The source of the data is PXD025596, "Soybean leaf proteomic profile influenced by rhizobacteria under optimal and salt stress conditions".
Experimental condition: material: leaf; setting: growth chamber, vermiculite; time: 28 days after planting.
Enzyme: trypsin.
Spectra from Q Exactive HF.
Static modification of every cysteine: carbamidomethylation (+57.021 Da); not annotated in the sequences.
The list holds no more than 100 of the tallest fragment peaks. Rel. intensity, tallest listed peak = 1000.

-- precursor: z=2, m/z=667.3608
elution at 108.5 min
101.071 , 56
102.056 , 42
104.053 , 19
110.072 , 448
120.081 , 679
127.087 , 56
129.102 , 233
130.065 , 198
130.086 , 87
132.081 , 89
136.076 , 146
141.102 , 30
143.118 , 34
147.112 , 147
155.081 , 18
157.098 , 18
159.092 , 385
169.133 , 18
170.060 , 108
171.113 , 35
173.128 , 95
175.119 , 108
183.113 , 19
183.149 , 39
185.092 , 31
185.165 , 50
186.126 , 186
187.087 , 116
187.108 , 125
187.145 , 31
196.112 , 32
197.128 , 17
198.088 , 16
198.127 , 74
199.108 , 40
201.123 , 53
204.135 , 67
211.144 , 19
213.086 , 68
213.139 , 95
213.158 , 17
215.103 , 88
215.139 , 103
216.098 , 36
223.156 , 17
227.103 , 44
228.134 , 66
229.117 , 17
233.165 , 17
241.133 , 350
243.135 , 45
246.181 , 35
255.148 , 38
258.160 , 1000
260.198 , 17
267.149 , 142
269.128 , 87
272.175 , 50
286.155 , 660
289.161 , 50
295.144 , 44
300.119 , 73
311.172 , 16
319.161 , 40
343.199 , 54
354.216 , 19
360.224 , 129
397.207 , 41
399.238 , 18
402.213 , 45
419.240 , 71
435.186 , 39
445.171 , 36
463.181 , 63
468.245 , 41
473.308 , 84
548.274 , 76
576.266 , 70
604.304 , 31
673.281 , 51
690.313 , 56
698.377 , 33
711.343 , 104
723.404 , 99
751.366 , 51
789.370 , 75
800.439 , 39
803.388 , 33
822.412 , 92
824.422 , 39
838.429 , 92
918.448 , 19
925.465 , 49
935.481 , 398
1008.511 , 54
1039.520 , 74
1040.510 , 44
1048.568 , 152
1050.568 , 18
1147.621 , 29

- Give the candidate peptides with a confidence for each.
  WVLPDSYLNVK
Conf.: 99%
Other possibilities: none close

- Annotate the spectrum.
  129.102  y1-H2O
130.086  y1-NH3
136.076  immonium Y
147.112  y1
159.092  immonium W
246.181  y2
258.160  a2
286.155  b2
300.119  int(PDS)
343.199  y3-NH3
360.224  y3
399.238  b3
463.181  int(PDSY)
468.245  y8^2
473.308  y4
576.266  int(PDSYL)
690.313  int(PDSYLN)
723.404  y6
838.429  y7
918.448  y8-NH3
935.481  y8
1048.568  y9